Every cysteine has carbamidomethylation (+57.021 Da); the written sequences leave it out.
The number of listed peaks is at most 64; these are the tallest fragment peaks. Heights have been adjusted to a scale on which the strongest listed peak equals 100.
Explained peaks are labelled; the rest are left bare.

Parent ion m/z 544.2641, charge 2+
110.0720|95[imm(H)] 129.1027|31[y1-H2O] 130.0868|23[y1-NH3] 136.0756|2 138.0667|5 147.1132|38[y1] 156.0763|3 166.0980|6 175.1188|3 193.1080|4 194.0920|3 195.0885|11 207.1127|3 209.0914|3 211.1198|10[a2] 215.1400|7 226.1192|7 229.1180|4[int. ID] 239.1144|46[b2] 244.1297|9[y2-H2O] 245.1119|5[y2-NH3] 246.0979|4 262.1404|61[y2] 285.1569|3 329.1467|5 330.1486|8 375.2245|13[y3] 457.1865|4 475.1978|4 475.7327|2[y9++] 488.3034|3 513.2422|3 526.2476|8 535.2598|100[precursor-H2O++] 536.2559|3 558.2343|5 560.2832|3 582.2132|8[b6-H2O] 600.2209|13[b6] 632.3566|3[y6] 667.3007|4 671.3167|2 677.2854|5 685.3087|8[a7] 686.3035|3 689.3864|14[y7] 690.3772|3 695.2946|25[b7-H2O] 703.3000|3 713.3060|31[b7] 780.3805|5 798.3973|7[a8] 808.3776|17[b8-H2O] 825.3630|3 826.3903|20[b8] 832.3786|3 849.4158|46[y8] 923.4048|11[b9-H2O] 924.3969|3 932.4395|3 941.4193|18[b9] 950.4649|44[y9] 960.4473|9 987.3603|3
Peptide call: HTCGGSLIDK, very strong
Mods: only the fixed ones
Monoisotopic mass: 1086.5128 Da
Precursor error: +0.8 ppm
Matched intensity: 82%
Bond coverage: 8 of 9
From protein: pancreatic elastase II (ela2l, Q7SZ51)
Residues: 56-65
Precursor neutral mass: 1086.514 Da
Peptide ends: one end was not made by the enzyme

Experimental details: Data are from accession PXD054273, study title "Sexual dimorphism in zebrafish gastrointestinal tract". The sample is from Danio rerio. Sample conditions: material: gastrointestinal tract. Proteolysis: trypsin. The mass spectrometer used was Q Exactive HF, with HCD as the fragmentation method.